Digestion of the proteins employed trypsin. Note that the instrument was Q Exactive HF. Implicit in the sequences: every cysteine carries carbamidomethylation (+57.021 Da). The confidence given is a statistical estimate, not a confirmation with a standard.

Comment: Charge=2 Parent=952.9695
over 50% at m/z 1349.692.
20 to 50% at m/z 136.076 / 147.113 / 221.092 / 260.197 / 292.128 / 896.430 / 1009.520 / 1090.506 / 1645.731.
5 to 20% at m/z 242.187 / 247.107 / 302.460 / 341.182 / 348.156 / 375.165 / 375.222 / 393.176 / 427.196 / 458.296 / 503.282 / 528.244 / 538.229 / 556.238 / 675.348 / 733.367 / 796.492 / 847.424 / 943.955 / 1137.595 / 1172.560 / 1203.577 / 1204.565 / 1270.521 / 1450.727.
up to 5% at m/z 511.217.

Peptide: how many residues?
Length: 16 residues.

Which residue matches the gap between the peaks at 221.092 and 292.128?
Observed 71.036, residue mass 71.037, matched to alanine (A).

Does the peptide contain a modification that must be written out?
Negative.

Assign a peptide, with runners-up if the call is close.
YGAYTPDKIYTEQDIK (99%)

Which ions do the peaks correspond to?
y1 147.11 | y2 260.20 | y3 375.22 | y4 503.28 | y6 733.37 | y8 1009.52 | y9 1137.60 | y11 1349.69 | y11^2+ 675.35 | y12 1450.73 | b2 221.09 | b3 292.13 | b5 556.24 | b10 1172.56 | b14 1645.73 | y2-H2O 242.19 | b5-H2O 538.23 | a5 528.24 | precursor-H2O^2+ 943.96 | int. PDK 341.18 | int. GAYT 393.18 | imm. Y 136.08

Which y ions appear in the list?
y1, y2, y3, y4, y6, y8, y9, y11 and y12.

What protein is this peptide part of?
beta-N-acetylhexosaminidase (A0A7M7H8I5), residues 287 to 302; it is shared, with other genes numbering 1.